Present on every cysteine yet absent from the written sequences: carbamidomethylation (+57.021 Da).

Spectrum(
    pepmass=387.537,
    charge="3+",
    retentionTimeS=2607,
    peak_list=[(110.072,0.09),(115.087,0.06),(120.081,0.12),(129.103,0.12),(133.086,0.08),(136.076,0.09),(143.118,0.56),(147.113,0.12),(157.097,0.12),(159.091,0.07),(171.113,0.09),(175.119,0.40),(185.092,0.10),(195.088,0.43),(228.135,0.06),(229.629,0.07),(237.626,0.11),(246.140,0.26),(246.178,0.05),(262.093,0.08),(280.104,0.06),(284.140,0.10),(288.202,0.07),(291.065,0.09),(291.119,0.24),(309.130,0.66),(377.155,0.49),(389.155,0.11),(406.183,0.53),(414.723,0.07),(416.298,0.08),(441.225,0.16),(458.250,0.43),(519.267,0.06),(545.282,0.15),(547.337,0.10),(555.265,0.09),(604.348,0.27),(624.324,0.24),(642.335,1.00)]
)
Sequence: GHNPLPSPWR, almost certain, 99%
Monoisotopic mass: 1159.5887 Da | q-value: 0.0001 | From protein: Glutamine--tRNA ligase (Qars1, Q8BML9) | Residues: 367-376 | Taxon: Mus musculus | Neutral mass: 1159.589 Da
Assigned peaks:
ion	m/z
y_1	175.12
y_3	458.25
y_3²⁺	229.63
y_4	545.28
y_5	642.34
b_2	195.09
b_3	309.13
b_4	406.18
b_5	519.27
y_3-NH3	441.23
y_5-H2O	624.32
b_3-H2O	291.12
b_4-NH3	389.16
int(PS-CO)	157.10
int(PS)	185.09
int(PW)	284.14
imm. H	110.07
imm. W	159.09

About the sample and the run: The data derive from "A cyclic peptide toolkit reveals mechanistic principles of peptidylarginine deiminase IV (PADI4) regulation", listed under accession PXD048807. Species: Mus musculus. The sample: strain: E14 mouse embryonic stem cells; material: cell lysate; genotype: stable expression of human PADI4; extract: cyclic peptide pull-down. The protease here was trypsin. Recorded with HCD fragmentation (instrument: Q Exactive).